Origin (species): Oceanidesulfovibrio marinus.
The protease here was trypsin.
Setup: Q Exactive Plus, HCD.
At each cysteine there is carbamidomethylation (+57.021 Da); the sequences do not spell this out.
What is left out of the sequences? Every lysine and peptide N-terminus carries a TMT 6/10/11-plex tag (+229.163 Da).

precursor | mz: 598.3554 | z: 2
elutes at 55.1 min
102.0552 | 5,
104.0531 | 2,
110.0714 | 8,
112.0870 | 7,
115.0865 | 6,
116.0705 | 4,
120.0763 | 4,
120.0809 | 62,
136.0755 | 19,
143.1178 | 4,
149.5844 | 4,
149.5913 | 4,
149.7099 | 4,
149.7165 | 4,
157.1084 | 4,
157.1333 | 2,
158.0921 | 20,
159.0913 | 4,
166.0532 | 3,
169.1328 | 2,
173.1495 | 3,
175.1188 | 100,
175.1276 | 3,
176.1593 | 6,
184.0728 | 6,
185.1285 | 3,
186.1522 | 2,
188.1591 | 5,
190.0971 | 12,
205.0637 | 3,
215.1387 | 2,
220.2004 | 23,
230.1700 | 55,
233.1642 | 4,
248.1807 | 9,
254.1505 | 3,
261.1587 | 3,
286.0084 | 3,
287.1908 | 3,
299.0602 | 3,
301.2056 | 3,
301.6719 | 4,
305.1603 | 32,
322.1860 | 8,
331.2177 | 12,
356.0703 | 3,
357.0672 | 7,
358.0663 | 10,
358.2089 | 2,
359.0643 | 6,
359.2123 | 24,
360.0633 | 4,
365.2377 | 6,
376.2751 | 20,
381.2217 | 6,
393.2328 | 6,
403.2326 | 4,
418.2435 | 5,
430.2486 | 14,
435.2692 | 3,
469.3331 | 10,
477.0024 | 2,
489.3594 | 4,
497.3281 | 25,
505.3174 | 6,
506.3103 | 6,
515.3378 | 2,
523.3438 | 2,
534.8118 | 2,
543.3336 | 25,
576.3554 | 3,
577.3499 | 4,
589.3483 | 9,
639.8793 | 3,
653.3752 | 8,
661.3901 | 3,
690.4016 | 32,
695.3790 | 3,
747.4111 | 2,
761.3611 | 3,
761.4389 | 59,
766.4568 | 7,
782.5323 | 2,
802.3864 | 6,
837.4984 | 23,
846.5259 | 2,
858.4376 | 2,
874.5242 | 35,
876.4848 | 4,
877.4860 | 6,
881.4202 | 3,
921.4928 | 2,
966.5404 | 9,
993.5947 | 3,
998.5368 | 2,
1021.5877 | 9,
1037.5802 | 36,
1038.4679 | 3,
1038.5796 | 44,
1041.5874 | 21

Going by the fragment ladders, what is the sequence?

Taking the precursor at m/z 598.3554 with its charge of 2+, we get a neutral mass of 1194.696 Da.

y ions read from the C-terminal end; the starting point is water plus a proton (19.018):
y1 175.1188: +156.1010 = R
y2 322.1860: +147.0672 = F
y3 435.2692: +113.0832 = L/I
y4 506.3103: +71.0411 = A
y5 653.3752: +147.0649 = F
y6 766.4568: +113.0816 = L/I
y7 837.4984: +71.0416 = A
Whole peptide (MH+) minus the last y ion: 358.21 = E with the terminal +229.16

The b ions, taken from the N-terminus, build up from a proton (1.007):
b1 359.2123: +358.2050 = E with the terminal +229.16
b2 430.2486: +71.0363 = A
b3 543.3336: +113.0850 = L/I
b4 690.4016: +147.0680 = F
b5 761.4389: +71.0373 = A
b6 874.5242: +113.0853 = L/I
b7 1021.5877: +147.0635 = F
Last b ion to whole peptide (MH+, less water): 156.11 = R

The spectrum is assigned to EALFALFR, calculated mass 1194.696 Da. Note that the steps do not separate L from I.

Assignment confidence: 99%
Fragment assignments:
m/z 102.0552: imm E
m/z 112.0870: imm R-NH3
m/z 120.0809: imm F
m/z 157.1084: y1-H2O+
m/z 157.1333: int. AL-CO
m/z 158.0921: y1-NH3+
m/z 175.1188: y1+
m/z 185.1285: int. AL
m/z 230.1700: intact tag
m/z 233.1642: int. LF-CO
m/z 261.1587: int. LF
m/z 305.1603: y2-NH3+
m/z 322.1860: y2+
m/z 331.2177: a1+
m/z 359.2123: b1+
m/z 403.2326: int. ALFA
m/z 418.2435: y3-NH3+
m/z 430.2486: b2+
m/z 435.2692: y3+
m/z 506.3103: y4+
m/z 515.3378: a3+
m/z 543.3336: b3+
m/z 589.3483: precursor-H2O++
m/z 653.3752: y5+
m/z 690.4016: b4+
m/z 761.4389: b5+
m/z 766.4568: y6+
m/z 837.4984: y7+
m/z 846.5259: a6+
m/z 874.5242: b6+
m/z 993.5947: a7+
m/z 1021.5877: b7+